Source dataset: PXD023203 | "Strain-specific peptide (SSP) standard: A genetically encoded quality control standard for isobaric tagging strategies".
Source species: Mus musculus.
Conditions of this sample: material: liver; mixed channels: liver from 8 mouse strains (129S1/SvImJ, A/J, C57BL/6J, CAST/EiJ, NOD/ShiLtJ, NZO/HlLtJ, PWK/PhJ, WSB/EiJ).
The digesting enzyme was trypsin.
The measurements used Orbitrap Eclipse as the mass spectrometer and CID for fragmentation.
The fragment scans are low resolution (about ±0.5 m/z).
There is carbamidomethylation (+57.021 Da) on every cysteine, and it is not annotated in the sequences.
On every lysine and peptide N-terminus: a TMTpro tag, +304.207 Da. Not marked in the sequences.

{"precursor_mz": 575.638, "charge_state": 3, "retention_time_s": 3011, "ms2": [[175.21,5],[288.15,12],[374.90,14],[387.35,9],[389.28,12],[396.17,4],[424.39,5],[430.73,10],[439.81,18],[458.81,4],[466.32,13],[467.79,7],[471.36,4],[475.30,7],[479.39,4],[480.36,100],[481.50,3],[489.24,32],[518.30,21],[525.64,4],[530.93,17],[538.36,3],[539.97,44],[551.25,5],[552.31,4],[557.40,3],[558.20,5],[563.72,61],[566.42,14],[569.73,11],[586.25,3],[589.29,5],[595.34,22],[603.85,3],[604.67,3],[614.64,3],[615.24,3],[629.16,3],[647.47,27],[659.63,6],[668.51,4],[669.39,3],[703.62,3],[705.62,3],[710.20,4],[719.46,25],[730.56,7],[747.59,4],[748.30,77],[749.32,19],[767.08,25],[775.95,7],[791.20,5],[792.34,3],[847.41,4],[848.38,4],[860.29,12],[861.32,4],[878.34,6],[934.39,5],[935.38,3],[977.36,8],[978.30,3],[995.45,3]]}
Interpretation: GLNSDSVTEETLR
Conf.: secure, 99%
Other possibilities: n/a
Mods: only the fixed ones
Formula: C65[13C]7H122N18[15N]2O28
Explained intensity: 71%
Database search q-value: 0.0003
Protein match: Carbamoyl-phosphate synthase [ammonia], mitochondrial (Cps1, Q8C196)
Taxon: Mus musculus
Order not shown by the fragments: G1-L2, S4-D5
Fragment annotation:
ion	m/z
y1	175.21
y2	288.15
y3	389.28
y4	518.30
y5	647.47
y6	748.30
y6++	374.90
y7	847.41
y7++	424.39
y8	934.39
y8++	467.79
b2	475.30
b3	589.29
b6	878.34
b6++	439.81
b7	977.36
b7++	489.24
b8++	539.97
b11++	719.46
b12++	775.95
b6-H2O++	430.73
b7-H2O++	480.36
b8-H2O++	530.93
b9-H2O++	595.34
b12-H2O++	767.08
precursor-H2O+++	569.73
y6 isotope	749.32
y8 isotope	935.38
b7 isotope	978.30